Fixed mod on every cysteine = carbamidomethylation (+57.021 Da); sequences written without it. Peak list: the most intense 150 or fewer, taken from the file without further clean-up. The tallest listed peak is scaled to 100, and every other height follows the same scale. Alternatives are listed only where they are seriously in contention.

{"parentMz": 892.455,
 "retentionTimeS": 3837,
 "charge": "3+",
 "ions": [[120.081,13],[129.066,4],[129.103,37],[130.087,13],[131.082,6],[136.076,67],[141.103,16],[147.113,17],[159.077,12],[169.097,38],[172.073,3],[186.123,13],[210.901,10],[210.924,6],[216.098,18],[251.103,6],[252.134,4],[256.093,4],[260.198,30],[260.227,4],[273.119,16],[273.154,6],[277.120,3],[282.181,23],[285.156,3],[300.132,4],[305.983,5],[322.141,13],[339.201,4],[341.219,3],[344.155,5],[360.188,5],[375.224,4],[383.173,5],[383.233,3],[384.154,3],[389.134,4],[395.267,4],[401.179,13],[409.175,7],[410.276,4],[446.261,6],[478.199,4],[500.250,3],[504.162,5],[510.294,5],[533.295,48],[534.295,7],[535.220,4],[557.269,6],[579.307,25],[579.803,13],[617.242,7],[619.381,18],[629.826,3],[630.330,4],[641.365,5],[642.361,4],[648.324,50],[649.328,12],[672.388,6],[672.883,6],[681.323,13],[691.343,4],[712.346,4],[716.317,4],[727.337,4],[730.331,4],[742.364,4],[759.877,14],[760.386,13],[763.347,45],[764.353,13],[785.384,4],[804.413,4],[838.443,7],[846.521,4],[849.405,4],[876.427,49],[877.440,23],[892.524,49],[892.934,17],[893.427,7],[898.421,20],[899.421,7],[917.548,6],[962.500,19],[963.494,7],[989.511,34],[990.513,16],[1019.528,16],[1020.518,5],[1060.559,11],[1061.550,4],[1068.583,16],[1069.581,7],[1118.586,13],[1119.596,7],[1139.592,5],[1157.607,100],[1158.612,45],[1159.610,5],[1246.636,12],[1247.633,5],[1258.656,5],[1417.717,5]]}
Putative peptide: SAYSSGKPAIGVGAGNTPAIIDDSADIK (99%)
Molecular formula: C115H187N31O42
Intensity explained: 74%
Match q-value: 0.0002
Precursor neutral mass: 2674.343 Da
Order not fixed by the main ion series: S1-A2, S5-K7, P8-A9, G13-A14, G15-N16
Annotation: 129.066 [internal GA]; 129.103 [y1-H2O]; 130.087 [y1-NH3]; 131.082 [a2]; 136.076 [imm Y]; 141.103 [internal PA-CO]; 147.113 [y1]; 159.077 [b2]; 169.097 [internal PA]; 172.073 [internal GN]; 186.123 [internal GK]; 216.098 [internal NT]; 251.103 [internal YS]; 260.198 [y2]; 273.119 [internal GNT]; 282.181 [internal PAI]; 285.156 [internal GVGA]; 300.132 [internal GAGN]; 322.141 [b3]; 339.201 [internal PAIG]; 341.219 [internal AIGV]; 344.155 [internal AGNT]; 360.188 [internal SSGK]; 375.224 [y3]; 389.134 [internal DDSA]; 395.267 [internal PAII]; 409.175 [b4]; 410.276 [internal KPAI]; 446.261 [y4]; 478.199 [b5-H2O]; 510.294 [internal PAIID]; 533.295 [y5]; 534.295 [y5 isotope]; 535.220 [b6-H2O]; 579.307 [y11 2+]; 579.803 [y11 2+ isotope]; 629.826 [y12 2+]; 630.330 [y12 2+ isotope]; 648.324 [y6]; 649.328 [y6 isotope]; 681.323 [b7]; 742.364 [y15-NH3 2+]; 759.877 [b17 2+]; 760.386 [b17 2+ isotope]; 763.347 [y7]; 764.353 [y7 isotope]; 849.405 [b9]; 876.427 [y8]; 962.500 [b10]; 989.511 [y9]; 990.513 [y9 isotope]; 1019.528 [b11]; 1060.559 [y10]; 1118.586 [b12]; 1119.596 [b12 isotope]; 1139.592 [y11-H2O]; 1157.607 [y11]; 1158.612 [y11 isotope]; 1159.610 [y11 2nd isotope]; 1246.636 [b14]; 1247.633 [b14 isotope]; 1258.656 [y12]; 1417.717 [b16]

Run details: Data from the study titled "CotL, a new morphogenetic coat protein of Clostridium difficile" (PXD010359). The sample was sourced from Clostridioides difficile 630. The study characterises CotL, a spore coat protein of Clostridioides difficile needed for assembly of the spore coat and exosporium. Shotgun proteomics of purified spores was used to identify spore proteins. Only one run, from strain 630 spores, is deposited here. Sample details: strain: 630; material: spores; extract: total spore proteins, urea 8 M. Digestion was done with trypsin. Recorded with HCD fragmentation (instrument: Q Exactive HF).